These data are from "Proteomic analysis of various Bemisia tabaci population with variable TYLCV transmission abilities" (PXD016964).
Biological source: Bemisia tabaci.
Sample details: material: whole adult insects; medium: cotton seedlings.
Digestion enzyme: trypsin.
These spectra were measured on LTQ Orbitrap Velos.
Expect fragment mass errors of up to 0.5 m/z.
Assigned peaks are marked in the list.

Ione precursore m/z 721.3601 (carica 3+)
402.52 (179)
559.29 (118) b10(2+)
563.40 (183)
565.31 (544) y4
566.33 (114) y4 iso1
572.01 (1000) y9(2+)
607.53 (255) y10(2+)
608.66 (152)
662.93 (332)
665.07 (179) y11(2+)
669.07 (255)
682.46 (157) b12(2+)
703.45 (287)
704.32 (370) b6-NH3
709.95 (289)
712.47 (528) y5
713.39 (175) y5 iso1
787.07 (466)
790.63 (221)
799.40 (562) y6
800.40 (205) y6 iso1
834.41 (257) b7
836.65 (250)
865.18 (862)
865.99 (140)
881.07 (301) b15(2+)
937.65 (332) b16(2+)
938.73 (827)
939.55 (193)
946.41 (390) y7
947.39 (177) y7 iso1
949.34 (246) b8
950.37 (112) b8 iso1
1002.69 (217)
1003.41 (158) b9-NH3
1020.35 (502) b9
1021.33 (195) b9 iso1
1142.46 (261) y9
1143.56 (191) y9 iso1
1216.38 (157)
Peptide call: MYQQGLIDAPVFSFYLNR
Confidence in the match: 99%
Other candidates: -
Chemical formula: C101H148N24O27S; Calculated monoisotopic mass: 2161.0666 Da; Error: -3.8 ppm; Intensity explained: 59%; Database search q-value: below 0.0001; Order not fixed by the main ion series: M1-I7, N17-R18